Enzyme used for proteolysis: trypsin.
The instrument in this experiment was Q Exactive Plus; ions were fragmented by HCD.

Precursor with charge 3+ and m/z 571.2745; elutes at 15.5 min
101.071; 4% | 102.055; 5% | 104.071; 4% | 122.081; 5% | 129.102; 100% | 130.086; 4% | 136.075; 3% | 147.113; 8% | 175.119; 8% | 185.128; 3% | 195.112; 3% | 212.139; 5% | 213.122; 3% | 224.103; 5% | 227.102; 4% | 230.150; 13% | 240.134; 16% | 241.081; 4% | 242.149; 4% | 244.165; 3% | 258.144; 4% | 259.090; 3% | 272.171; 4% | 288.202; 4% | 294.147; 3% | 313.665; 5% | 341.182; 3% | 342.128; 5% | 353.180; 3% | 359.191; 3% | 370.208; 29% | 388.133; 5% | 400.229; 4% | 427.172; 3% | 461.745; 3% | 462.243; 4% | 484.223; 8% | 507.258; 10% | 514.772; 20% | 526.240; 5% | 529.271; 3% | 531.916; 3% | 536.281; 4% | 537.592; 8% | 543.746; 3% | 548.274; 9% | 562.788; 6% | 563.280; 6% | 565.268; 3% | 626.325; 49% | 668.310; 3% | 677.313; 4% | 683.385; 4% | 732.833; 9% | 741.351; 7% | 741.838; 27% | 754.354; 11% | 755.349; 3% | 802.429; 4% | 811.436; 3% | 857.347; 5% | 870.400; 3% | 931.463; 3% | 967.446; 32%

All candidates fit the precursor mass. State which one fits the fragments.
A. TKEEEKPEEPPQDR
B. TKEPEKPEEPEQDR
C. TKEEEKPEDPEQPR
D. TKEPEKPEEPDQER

Answer: C
Matches among the b and y ions: 10 for A, 5 for B, 16 for C and 5 for D.

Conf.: 99%
Annotation:
y1 +R	175.119
y2 +P	272.171
y3 +Q	400.229
y4 +E	529.271
y5 +P	626.325
y5²⁺	313.665
y6 +D	741.351
y7 +E	870.400
y8 +P	967.446
y8²⁺	484.223
y9²⁺ +K	548.274
y11²⁺ +EE	677.313
y12²⁺ +E	741.838
y13³⁺ +K	537.592
b2 +TK	230.150
b3 +E	359.191
b9²⁺	543.746
y11-H2O²⁺	668.310
y12-H2O²⁺	732.833
b2-H2O	212.139
b2-NH3	213.122
b3-H2O	341.182
precursor-H2O³⁺	565.268
int. PED	342.128
int. EEE	388.133
imm(Q)	101.071
imm(E)	102.055